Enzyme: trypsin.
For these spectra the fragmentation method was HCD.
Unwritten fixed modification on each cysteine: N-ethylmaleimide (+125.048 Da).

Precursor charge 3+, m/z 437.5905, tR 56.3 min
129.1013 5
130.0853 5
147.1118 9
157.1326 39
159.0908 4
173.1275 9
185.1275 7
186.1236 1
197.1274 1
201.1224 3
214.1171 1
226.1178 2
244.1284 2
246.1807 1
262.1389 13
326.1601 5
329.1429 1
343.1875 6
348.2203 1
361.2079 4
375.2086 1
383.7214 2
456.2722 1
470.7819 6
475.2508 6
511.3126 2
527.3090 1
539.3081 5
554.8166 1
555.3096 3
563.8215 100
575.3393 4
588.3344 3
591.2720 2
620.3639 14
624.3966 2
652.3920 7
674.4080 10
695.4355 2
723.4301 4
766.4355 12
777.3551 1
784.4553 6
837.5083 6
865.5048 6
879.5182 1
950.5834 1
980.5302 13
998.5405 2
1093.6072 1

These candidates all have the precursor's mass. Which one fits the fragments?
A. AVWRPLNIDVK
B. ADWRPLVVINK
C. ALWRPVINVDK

Answer: C
Number of matched b and y ions: 6 for A, 2 for B and 12 for C.

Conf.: 99%
Matched peaks:
| m/z | ion |
|---|---|
| 129.10 | y1-H2O+ |
| 130.09 | y1-NH3+ |
| 147.11 | y1+ |
| 157.13 | a2+ |
| 159.09 | Imm-W |
| 185.13 | b2+ |
| 186.12 | internal-NV-CO |
| 197.13 | internal-PV |
| 214.12 | internal-NV |
| 244.13 | y2-H2O+ |
| 262.14 | y2+ |
| 329.14 | internal-NVD |
| 343.19 | internal-WR |
| 361.21 | y3+ |
| 456.27 | internal-LWR |
| 470.78 | y8++ |
| 475.25 | y4+ |
| 527.31 | b4+ |
| 539.31 | internal-WRPV |
| 554.82 | y9-H2O++ |
| 555.31 | y9-NH3++ |
| 563.82 | y9++ |
| 588.33 | y5+ |
| 620.36 | y10++ |
| 695.44 | a6+ |
| 723.43 | b6+ |
| 784.46 | y7+ |